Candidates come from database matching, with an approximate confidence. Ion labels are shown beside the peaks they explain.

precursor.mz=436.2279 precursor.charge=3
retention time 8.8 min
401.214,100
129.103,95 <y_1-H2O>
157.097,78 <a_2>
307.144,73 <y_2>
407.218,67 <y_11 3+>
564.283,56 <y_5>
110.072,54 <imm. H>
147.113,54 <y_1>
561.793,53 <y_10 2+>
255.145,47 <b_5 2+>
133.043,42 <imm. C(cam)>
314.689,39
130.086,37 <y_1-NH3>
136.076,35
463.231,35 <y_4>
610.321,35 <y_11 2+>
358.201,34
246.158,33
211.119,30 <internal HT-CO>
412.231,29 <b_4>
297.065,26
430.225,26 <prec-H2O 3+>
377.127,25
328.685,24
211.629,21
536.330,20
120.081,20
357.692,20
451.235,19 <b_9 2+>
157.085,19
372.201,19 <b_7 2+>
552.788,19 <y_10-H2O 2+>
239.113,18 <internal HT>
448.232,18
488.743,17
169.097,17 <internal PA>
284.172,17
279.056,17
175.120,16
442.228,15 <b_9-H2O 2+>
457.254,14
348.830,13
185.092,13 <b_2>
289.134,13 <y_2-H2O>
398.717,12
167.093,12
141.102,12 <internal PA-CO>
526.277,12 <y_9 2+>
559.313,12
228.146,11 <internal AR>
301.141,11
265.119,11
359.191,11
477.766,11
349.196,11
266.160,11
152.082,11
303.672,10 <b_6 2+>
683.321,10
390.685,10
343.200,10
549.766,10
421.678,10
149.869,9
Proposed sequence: SPARPPHTGVC[Carbamidomethyl]K
Conf.: confident, 99%
Formula: C55H91N19O16S | Calculated monoisotopic mass: 1305.6612 Da | Matched intensity: 59% | Backbone bonds with an ion: 11 of 11 | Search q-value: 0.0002 | Taxon: Salmo salar | Observed mass: 1305.662 Da

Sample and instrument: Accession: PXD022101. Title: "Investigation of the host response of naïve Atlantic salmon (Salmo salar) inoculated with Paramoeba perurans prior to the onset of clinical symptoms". Organism(s): Salmo salar. Conditions of this sample: material: blood serum. Protease used: trypsin. Spectra were acquired by HCD fragmentation; the instrument was Q Exactive.